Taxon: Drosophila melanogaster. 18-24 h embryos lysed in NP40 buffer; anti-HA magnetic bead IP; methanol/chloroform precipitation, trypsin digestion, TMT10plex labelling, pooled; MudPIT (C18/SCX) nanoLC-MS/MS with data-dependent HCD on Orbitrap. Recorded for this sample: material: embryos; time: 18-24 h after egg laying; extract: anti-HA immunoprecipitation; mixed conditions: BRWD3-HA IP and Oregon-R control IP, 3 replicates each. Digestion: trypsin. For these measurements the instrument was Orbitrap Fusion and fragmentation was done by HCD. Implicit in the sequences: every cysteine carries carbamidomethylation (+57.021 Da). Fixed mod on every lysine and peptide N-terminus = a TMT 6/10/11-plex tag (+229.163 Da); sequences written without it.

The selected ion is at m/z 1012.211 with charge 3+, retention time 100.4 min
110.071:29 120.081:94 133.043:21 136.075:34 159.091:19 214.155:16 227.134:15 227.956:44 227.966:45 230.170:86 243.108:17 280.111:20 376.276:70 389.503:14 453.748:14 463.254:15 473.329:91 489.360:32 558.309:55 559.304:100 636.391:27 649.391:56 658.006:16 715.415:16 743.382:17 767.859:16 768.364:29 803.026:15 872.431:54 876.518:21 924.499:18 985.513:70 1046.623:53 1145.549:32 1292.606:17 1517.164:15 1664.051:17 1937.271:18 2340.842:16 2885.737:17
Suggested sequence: NSQPSEICFNQLELVGLNICIK
Probability: 0.99
Modifications: only the fixed ones
Calculated monoisotopic mass: 3033.6033 Da
Bonds covered: 11 of 21
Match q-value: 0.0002
Neutral mass: 3033.611 Da
Order not shown by the fragments: N1-Q3, P4-S5, N10-V15, G16-L17, N18-I19
Fragment ions: 376.276 [y1], 489.360 [y2], 649.391 [y3], 876.518 [y5], 1046.623 [y7], 559.304 [b3], 743.382 [b5], 872.431 [b6], 985.513 [b7], 1145.549 [b8], 1292.606 [b9], 243.108 [internal-NQ], 120.081 [imm F], 133.043 [imm C(cam)], 230.170 [cleaved tag]